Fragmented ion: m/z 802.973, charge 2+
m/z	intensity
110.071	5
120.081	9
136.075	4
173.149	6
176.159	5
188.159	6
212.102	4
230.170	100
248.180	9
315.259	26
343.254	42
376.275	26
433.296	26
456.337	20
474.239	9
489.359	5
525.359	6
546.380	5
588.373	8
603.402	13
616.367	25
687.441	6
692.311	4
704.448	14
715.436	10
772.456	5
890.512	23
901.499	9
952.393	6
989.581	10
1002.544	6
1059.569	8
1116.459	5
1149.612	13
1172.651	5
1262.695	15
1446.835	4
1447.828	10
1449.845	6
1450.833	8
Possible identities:
* (+229.16)-ILC(+57.02)VGETGLGK(+229.16)	0.50
* (+229.16)-ILC(+57.02)VGETGIGK(+229.16)	0.50
Mass alone cannot separate the I and L versions.
Fragment assignments, taking the likeliest candidate: whole tag at 230.170, b1 at 343.254, y2 at 433.296, y1 at 376.275, a1 at 315.259, b3 at 616.367, y7 at 890.512, b2 at 456.337, y10 at 1262.695, y5 at 704.448, y4 at 603.402, y9 at 1149.612, y8 at 989.581, b4 at 715.436, b6 at 901.499, b8 at 1059.569, a3 at 588.373, b7 at 1002.544, a4 at 687.441, b5 at 772.456, y3 at 546.380, b9 at 1172.651

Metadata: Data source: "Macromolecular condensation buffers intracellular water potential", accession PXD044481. The sample comes from Mus musculus. Lysis in urea, Lys-C/trypsin digestion, TMT10plex labelling, pooled, basic pH reverse-phase fractionation into 18 fractions, nanoLC-MS/MS on Q Exactive Plus, data-dependent acquisition. Recorded for this sample: material: primary lung fibroblasts; tmt channels: control, hypoosmotic, hyperosmotic, low temperature, high temperature (duplicates) mixed in one run. The peptides result from digestion with trypsin. Precursor fragmentation: HCD.